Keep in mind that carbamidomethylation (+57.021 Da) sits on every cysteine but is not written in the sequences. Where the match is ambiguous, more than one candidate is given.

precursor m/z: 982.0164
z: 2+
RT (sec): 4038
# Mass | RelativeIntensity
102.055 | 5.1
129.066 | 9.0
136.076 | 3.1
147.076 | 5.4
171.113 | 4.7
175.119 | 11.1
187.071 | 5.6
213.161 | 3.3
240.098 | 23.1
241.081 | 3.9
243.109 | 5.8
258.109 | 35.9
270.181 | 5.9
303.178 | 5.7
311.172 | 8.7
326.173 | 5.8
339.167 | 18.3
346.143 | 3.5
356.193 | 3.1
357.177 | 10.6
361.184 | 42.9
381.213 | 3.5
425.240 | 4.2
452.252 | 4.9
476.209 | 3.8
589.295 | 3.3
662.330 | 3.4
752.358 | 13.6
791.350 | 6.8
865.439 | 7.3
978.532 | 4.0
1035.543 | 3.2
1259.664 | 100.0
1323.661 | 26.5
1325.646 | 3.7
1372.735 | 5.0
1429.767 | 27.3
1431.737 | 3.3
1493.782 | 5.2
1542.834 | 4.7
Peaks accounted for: 1259.664 is y11-CH4SO, 361.184 is y3, 258.109 is b2, 1429.767 is y13-CH4SO, 1323.661 is y11, 240.098 is b2-H2O, 339.167 is b3-H2O, 752.358 is y6, 175.119 is y1, 357.177 is b3, 865.439 is y7, 270.181 is int. VLG, 187.071 is int. GE, 1493.782 is y13, 102.055 is a1, 452.252 is b4-H2O, 171.113 is int. LG, 978.532 is y8, 241.081 is b2-NH3, 476.209 is y4, 346.143 is int. PTM[Oxidation], 662.330 is y11++, 589.295 is y5, 213.161 is int. VL, 136.076 is Y immonium
Rank 1: EQVLGLPTM[Oxidation]LIYIDGER (0.99)
Precursor mass error: +2.6 ppm | Matched intensity: 83% | Bonds covered: 11 of 16 | From protein: Thioredoxin (trxA, S5ZZK6) | Location: 67-83 | Neutral mass: 1962.018 Da | Residues the ladder does not order: E1-Q2, G5-L6, P7-M9, G15-E16

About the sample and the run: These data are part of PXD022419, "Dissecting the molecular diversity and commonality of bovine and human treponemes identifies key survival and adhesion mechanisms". Recorded for this sample: organism: Treponema pedis; material: cell pellet. Protein cleavage by trypsin. Run on Q Exactive.